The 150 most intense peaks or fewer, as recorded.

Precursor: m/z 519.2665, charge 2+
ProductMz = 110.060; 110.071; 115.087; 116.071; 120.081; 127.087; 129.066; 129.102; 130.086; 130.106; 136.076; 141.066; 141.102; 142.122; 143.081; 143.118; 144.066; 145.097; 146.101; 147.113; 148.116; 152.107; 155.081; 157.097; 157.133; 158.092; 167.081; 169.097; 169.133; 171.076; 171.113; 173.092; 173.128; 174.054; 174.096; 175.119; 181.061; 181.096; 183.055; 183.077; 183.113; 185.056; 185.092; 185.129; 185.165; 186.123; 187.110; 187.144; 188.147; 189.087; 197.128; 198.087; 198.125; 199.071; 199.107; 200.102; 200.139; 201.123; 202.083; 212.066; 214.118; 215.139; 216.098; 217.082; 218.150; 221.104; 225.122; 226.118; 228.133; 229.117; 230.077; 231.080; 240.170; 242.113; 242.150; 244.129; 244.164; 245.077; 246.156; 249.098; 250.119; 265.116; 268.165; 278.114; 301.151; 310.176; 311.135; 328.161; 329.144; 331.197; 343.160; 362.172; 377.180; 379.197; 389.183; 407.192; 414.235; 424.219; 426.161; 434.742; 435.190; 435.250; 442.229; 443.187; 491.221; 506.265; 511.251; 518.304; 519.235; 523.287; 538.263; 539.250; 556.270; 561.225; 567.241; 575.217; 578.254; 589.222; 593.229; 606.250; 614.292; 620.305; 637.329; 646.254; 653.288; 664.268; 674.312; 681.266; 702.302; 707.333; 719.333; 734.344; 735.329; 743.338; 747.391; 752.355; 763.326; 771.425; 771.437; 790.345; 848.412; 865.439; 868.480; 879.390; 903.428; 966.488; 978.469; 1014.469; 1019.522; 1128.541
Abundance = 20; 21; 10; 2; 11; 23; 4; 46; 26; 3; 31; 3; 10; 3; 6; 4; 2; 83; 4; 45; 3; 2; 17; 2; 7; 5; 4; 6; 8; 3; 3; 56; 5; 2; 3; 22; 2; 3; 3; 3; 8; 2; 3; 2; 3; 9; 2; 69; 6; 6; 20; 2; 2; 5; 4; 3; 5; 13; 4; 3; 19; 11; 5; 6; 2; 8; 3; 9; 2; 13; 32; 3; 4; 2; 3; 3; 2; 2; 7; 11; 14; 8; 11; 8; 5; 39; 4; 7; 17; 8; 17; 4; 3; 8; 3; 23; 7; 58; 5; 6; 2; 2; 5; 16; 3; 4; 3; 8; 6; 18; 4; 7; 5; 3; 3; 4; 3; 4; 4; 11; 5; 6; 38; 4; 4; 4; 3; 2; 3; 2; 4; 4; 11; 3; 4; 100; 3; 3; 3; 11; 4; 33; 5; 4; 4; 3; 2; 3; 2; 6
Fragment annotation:
* 147.113 = y1
* 310.176 = y2
* 424.219 = y3
* 523.287 = y4
* 637.329 = y5
* 752.355 = y6
* 865.439 = y7
* 966.488 = y8
* 173.092 = b2
* 129.102 = y1-H2O
* 130.086 = y1-NH3
* 407.192 = y3-NH3
* 506.265 = y4-NH3
* 620.305 = y5-NH3
* 734.344 = y6-H2O
* 735.329 = y6-NH3
* 848.412 = y7-NH3
* 155.081 = b2-H2O
* 268.165 = b3-H2O
* 145.097 = a2
* 186.123 = int(NV-CO)
* 187.144 = int(TI-CO)
* 197.128 = int(TI-H2O)
* 201.123 = int(ID-CO)
* 202.083 = int(DN-CO)
* 214.118 = int(NV)
* 215.139 = int(TI)
* 229.117 = int(ID)
* 230.077 = int(DN)
* 250.119 = int(NY-CO)
* 278.114 = int(NY)
* 328.161 = int(NVN)
* 329.144 = int(DNV)
* 343.160 = int(IDN)
* 377.180 = int(VNY)
* 442.229 = int(IDNV)
* 443.187 = int(DNVN)
* 491.221 = int(NVNY)
* 136.076 = Y immonium
* 130.106 = y1-H2O iso1
* 146.101 = a2 iso1
* 148.116 = y1 iso1
* 174.096 = b2 iso1
* 188.147 = int(TI-CO) iso1
* 231.080 = int(DN) iso1
Ranking:
1. ATIDNVNYK [0.99]
Molecular formula: C45H72N12O16
Explained intensity: 64%
Cleavages seen: 8 of 8
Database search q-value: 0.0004
Order not fixed by the main ion series: none

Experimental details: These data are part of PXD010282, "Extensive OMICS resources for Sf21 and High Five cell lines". Species in the dataset: Spodoptera frugiperda and Trichoplusia ni. Sample details: strain: Sf21; material: cells; extract: tryptic peptides, high pH reversed-phase prefractionated; method: MaxQuant Andromeda peak list, HCD FTMS. Enzyme used for proteolysis: trypsin. The peak lists were processed by MaxQuant, which moves fragments of known charge to their 1+ m/z.